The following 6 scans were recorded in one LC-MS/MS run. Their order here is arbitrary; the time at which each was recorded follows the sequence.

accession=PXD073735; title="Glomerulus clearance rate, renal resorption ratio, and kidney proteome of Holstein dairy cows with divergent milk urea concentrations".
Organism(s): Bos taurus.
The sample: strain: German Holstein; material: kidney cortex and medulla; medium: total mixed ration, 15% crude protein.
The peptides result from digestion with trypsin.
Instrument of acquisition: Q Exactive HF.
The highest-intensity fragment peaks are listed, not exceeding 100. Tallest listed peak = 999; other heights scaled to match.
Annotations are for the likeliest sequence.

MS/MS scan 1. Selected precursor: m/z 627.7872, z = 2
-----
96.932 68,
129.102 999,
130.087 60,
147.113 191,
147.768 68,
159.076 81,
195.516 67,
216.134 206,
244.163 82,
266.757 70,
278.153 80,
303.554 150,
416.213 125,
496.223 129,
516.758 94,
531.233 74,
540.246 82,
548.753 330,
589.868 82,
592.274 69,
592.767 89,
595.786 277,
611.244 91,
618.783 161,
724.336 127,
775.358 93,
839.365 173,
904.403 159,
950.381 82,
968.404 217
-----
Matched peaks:
- 129.102: y1-H2O
- 130.087: y1-NH3
- 147.113: y1
- 159.076: b2
- 216.134: int. SK
- 278.153: y2
- 416.213: b4
- 496.223: y4
- 516.758: y9-CH4SO 2+
- 531.233: b5
- 540.246: y9-NH3 2+
- 548.753: y9 2+
- 592.274: y10 2+
- 595.786: precursor-CH4SO 2+
- 611.244: y5
- 618.783: precursor-H2O 2+
- 724.336: y6
- 839.365: y7
- 904.403: y8-CH4SO
- 950.381: y8-H2O
- 968.404: y8
Best hit: ASKEDIDM(ox)AMK
Estimated confidence: fairly high, 90%
Runners-up: ASKEDIDMAM(ox)K, very low, 5%
RT: 22.9 min

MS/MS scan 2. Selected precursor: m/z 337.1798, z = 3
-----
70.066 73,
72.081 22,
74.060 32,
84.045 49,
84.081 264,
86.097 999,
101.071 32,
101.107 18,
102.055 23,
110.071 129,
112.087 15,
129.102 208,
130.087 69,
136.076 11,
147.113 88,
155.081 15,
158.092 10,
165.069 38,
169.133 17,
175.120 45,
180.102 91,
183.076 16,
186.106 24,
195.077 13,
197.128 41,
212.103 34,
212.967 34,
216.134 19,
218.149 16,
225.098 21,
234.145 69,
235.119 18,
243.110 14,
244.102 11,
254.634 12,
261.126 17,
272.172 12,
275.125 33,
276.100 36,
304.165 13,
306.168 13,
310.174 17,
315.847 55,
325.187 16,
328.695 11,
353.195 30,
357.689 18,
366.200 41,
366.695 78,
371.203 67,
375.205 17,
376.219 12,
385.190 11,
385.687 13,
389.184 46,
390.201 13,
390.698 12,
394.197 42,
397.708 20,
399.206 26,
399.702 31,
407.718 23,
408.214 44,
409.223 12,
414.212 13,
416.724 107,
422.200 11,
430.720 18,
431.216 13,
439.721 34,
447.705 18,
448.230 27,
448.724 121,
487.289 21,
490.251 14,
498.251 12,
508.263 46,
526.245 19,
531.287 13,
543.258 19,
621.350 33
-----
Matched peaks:
- 74.060: y1 2+
- 84.045: imm Q-NH3
- 84.081: imm K-NH3
- 86.097: imm L/I
- 101.071: imm Q
- 101.107: imm K
- 110.071: imm H
- 129.102: y1-H2O
- 130.087: y1-NH3
- 147.113: y1
- 186.106: y3 2+
- 197.128: b2-CH4SO
- 216.134: y2-H2O
- 225.098: int. HS
- 234.145: y2
- 254.634: y4 2+
- 261.126: b2
- 275.125: int. HH
- 276.100: int. M(ox)Q
- 315.847: precursor-CH4SO 3+
- 325.187: b3-CH4SO
- 353.195: y3-H2O
- 366.200: y6-H2O 2+
- 366.695: y6-NH3 2+
- 371.203: y3
- 375.205: y6 2+
- 389.184: b3
- 416.724: y7-CH4SO 2+
- 439.721: y7-H2O 2+
- 448.724: y7 2+
- 490.251: y4-H2O
- 508.263: y4
- 526.245: int. M(ox)QLH
- 621.350: y5
Best hit: IM(ox)QLHHSK
Estimated confidence: high, 99%
RT: 8.2 min

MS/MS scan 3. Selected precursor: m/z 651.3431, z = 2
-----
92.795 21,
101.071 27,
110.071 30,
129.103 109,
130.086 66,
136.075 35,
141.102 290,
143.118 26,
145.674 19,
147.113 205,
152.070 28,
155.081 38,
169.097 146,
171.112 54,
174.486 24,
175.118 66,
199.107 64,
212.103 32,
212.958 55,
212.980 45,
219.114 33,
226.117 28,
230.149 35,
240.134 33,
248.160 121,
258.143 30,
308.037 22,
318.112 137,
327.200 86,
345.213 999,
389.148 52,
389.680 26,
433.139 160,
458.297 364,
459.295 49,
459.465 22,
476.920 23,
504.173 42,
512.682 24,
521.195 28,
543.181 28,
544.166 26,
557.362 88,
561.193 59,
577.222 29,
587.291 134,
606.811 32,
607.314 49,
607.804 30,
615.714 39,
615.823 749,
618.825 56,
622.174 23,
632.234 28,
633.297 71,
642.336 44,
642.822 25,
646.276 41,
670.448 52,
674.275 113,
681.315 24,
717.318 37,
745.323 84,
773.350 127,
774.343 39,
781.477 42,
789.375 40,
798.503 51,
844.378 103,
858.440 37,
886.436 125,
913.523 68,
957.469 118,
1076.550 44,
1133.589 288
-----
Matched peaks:
- 101.071: imm Q
- 129.103: y1-H2O
- 130.086: y1-NH3
- 141.102: a2
- 147.113: y1
- 155.081: int. PG
- 169.097: b2
- 171.112: int. PT-CO
- 199.107: int. PT
- 226.117: b3
- 230.149: y2-H2O
- 248.160: y2
- 318.112: int. PGM(diox)
- 327.200: y3-H2O
- 345.213: y3
- 389.148: b4
- 433.139: int. PGM(diox)D
- 458.297: y4
- 504.173: b5
- 557.362: y5
- 561.193: int. PGM(diox)DQ
- 606.811: y11-H2O 2+
- 607.314: y11-NH3 2+
- 615.823: y11 2+
- 632.234: b6
- 642.336: precursor-H2O 2+
- 642.822: precursor-NH3 2+
- 670.448: y6
- 674.275: int. PGM(diox)DQL
- 717.318: a7
- 745.323: b7
- 781.477: y7-NH3
- 798.503: y7
- 844.378: b8
- 913.523: y8
- 957.469: b9
- 1076.550: y9
- 1133.589: y10
Best hit: APGM(diox)DQLVLPTK
Estimated confidence: fairly high, 90%
RT: 45.5 min

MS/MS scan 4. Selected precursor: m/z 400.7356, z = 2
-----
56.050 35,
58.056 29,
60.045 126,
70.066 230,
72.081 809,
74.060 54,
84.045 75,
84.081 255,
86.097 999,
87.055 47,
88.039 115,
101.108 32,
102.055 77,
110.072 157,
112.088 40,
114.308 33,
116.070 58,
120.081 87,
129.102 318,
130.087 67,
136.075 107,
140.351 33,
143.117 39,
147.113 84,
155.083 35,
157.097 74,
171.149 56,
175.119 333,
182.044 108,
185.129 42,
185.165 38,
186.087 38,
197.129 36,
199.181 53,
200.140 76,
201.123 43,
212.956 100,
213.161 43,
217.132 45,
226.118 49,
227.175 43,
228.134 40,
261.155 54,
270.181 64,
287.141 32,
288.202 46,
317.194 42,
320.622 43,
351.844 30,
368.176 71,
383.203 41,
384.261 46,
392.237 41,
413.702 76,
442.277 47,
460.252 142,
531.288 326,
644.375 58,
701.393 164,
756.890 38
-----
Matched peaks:
- 72.081: imm V
- 86.097: imm L/I
- 112.088: imm R-NH3
- 129.102: a2
- 157.097: b2
- 175.119: y1
- 185.129: int. LA
- 270.181: b3
- 317.194: y3
- 460.252: y4
- 531.288: y5
- 644.375: y6
- 701.393: y7
Best hit: VGLAE(me)AAR
Estimated confidence: fairly high, 90%
RT: 27.4 min

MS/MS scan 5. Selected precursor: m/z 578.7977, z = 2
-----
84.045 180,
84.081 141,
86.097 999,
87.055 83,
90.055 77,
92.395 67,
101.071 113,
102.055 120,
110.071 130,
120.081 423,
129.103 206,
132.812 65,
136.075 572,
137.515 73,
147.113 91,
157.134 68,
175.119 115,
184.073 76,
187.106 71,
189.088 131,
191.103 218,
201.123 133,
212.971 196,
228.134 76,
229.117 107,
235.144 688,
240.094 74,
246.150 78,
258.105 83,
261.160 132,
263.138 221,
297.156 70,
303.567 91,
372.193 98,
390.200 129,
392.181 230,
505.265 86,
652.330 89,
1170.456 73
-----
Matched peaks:
- 84.045: imm E-H2O
- 86.097: imm L/I
- 87.055: imm N
- 90.055: y1
- 102.055: imm E
- 120.081: imm F
- 136.075: imm Y
- 189.088: int. ST
- 191.103: y2
- 201.123: int. VE-CO
- 228.134: int. LN
- 229.117: int. VE
- 235.144: a2
- 261.160: int. LF
- 263.138: b2
- 372.193: int. ELF-H2O
- 390.200: int. ELF
- 392.181: b3
- 505.265: b4
- 652.330: b5
Best hit: YVELFLNSTA
Estimated confidence: high, 99%
RT: 72.9 min

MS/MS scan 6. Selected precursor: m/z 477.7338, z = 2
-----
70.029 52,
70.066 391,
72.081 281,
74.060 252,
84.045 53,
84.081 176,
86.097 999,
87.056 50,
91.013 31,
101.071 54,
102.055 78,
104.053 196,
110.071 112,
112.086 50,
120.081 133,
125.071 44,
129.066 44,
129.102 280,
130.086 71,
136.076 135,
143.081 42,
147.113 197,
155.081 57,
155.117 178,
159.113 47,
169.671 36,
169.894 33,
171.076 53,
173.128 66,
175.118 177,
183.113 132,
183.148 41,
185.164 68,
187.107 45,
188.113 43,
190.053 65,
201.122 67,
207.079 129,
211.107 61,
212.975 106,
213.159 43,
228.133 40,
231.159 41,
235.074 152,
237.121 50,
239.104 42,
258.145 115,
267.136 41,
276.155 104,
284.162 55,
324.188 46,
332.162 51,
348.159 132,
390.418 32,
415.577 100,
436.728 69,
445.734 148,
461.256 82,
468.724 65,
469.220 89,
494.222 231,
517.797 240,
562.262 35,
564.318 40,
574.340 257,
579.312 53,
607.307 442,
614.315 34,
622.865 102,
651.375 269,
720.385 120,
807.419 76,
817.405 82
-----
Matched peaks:
- 84.045: imm E-H2O
- 84.081: imm K-NH3
- 86.097: imm L/I
- 102.055: imm E
- 104.053: imm M
- 129.102: y1-H2O
- 130.086: y1-NH3
- 147.113: y1
- 171.076: b2-CH4SO
- 207.079: a2
- 235.074: b2
- 258.145: y2-H2O
- 276.155: y2
- 284.162: b3-CH4SO
- 348.159: b3
- 445.734: precursor-CH4SO 2+
- 468.724: precursor-H2O 2+
- 469.220: precursor-NH3 2+
- 494.222: y3
- 607.307: y4
- 720.385: y5
- 807.419: y6
Best hit: M(ox)SIIW(diox)EK
Estimated confidence: fairly high, 90%
RT: 37.4 min